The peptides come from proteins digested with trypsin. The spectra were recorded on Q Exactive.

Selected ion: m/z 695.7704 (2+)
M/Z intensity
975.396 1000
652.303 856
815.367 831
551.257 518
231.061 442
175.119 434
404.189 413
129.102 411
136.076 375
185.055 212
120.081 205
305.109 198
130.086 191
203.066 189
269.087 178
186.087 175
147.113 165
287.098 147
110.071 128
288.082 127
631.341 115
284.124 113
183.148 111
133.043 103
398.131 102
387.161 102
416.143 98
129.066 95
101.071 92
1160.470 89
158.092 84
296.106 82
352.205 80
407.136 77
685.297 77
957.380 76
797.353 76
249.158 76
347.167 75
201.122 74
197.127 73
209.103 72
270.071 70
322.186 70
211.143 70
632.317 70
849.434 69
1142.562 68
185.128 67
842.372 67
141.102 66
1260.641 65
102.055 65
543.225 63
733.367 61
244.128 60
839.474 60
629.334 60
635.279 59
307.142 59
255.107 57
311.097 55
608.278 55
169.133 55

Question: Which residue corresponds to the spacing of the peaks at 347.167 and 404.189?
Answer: Delta = 57.022; match: glycine (G) (residue mass 57.021).

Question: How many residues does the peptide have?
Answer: Number of residues: 12.

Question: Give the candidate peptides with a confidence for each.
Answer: DDGQC(+57.02)YTFGGDR
ID confidence: high, 99%

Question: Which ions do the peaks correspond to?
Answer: 101.071 (immonium Q) | 120.081 (immonium F) | 133.043 (immonium C(cam)) | 136.076 (immonium Y) | 158.092 (y1-NH3) | 175.119 (y1) | 186.087 (int(GQ)) | 203.066 (a2) | 231.061 (b2) | 270.071 (b3-H2O) | 288.082 (b3) | 347.167 (y3) | 387.161 (y4-NH3) | 398.131 (b4-H2O) | 404.189 (y4) | 416.143 (b4) | 543.225 (y9-H2O^2+) | 551.257 (y5) | 635.279 (y6-NH3) | 652.303 (y6) | 797.353 (y7-H2O) | 815.367 (y7) | 957.380 (y8-H2O) | 975.396 (y8) | 1160.470 (y10)

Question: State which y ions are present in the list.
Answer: y1, y3, y4, y5, y6, y7, y8 and y10.

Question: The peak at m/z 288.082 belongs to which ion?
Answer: The peak at m/z 288.082 belongs to b3, i.e. the first 3 residues (DDG), charge 1+.

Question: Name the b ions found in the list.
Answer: b2, b3 and b4.